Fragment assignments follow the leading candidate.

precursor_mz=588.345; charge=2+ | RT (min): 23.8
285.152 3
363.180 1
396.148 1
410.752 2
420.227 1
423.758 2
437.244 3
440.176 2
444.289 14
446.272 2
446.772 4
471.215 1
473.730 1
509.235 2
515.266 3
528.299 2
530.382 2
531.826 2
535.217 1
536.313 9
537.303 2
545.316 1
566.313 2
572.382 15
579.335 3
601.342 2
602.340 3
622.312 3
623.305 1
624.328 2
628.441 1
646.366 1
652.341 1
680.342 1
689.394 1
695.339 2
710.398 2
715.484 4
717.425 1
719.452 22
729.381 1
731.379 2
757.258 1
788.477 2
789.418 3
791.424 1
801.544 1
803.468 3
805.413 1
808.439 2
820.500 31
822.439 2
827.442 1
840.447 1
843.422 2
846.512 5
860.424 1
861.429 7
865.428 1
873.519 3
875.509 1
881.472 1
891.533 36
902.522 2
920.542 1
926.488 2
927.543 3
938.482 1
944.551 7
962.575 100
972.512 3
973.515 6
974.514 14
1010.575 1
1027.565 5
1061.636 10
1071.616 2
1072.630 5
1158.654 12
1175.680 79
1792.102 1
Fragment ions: b3+ (285.15) | y7++ (410.75) | y4+ (444.29) | y8++ (446.27) | y5+ (572.38) | precursor-H2O++ (579.34) | y6+ (719.45) | b8+ (789.42) | y7-NH3+ (803.47) | y7+ (820.50) | y8-H2O+ (873.52) | y8+ (891.53) | y9-H2O+ (944.55) | y9+ (962.58) | y10+ (1061.64) | precursor+ (1175.68)
Candidate peptides:
- NVAATFKGIVR - 0.99
Mods: none
Elemental formula: C53H90N16O14
Share of listed intensity explained: 67%
Cleavages seen: 8 of 10
Source protein: ATP-citrate synthase (ACLY, P53396)
Location: 349-359
Organism: Homo sapiens
Neutral mass: 1174.675 Da

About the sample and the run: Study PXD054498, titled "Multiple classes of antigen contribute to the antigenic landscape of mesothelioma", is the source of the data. The sample was taken from Homo sapiens. The peptides went into the measurement without being digested by a protease. The instrument in this experiment was Bruker Daltonics timsTOF series.